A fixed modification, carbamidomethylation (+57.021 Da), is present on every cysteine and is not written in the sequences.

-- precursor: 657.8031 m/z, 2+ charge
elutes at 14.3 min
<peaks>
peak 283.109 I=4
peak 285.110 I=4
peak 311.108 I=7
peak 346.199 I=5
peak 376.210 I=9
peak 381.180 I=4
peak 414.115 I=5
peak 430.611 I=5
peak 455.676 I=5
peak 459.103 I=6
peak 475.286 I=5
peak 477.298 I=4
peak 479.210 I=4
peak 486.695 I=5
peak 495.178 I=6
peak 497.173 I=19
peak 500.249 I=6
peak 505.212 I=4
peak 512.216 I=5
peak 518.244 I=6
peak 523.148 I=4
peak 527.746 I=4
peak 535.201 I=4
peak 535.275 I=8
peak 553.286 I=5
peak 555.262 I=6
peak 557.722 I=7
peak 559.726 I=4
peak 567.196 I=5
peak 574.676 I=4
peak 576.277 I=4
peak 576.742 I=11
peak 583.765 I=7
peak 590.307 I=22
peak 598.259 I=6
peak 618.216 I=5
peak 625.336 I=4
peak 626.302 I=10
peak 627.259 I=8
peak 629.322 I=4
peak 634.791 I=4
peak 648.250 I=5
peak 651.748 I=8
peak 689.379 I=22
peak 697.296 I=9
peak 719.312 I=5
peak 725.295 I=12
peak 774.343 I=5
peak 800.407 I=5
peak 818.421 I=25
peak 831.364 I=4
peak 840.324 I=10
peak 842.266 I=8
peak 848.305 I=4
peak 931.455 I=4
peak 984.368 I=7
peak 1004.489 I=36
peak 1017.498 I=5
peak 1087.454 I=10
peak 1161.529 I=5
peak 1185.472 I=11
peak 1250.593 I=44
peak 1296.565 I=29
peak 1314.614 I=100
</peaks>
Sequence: M(+15.99)YWEVDVTQK, very high
Modifications: oxidation on M1
Formula: C59H87N13O19S
Theoretical neutral mass: 1313.5962 Da
Source protein: E3 ubiquitin-protein ligase TRIM21 (Trim21, Q62191)
Residues: 346-355
Neutral mass: 1313.592 Da
Stretches of unproven order: M1-Y2, V7-K10
Annotated peaks: 283.109 [a2], 311.108 [b2], 475.286 [y4], 590.307 [y5], 689.379 [y6], 697.296 [a5], 725.295 [b5], 800.407 [y7-H2O], 818.421 [y7], 840.324 [b6], 1004.489 [y8]

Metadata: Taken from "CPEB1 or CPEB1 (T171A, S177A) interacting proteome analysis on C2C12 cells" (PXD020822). This one is from Mus musculus. The sample: strain: C2C12; material: myoblast cells; treatment: mVenus antibody immunoprecipitation; time: 48 hours after transfection; medium: DMEM with 10% fetal bovine serum. The digestion used trypsin. The mass spectrometer used for acquisition was timsTOF Pro.